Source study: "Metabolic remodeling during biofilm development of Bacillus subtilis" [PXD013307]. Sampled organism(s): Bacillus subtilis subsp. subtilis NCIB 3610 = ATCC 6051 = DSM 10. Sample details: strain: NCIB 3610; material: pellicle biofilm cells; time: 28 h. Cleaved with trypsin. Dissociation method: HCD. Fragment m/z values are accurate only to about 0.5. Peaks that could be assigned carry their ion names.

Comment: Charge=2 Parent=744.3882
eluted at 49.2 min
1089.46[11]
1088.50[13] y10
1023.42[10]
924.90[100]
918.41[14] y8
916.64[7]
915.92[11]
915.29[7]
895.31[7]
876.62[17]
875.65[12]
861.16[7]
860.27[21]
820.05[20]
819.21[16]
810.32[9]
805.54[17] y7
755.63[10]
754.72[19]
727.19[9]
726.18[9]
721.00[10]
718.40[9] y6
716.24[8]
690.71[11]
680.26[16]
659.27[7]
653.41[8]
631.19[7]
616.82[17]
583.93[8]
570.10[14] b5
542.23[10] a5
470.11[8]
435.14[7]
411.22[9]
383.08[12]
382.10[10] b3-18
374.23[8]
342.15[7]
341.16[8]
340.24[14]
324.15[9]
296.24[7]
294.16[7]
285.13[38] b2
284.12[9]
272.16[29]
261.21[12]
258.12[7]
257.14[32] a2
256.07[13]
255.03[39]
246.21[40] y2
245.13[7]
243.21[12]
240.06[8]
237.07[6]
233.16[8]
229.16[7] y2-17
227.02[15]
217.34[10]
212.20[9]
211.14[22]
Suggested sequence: HFDGLISPIFDAR 0.99
PTMs: none
Elemental formula: C69H102N18O19
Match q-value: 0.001
Source protein: tRNA threonylcarbamoyladenosine biosynthesis protein TsaB (tsaB, O05516)
Protein positions: 105-117
Order taken from the database: H1-F2, G4-L5, P8-D11, A12-R13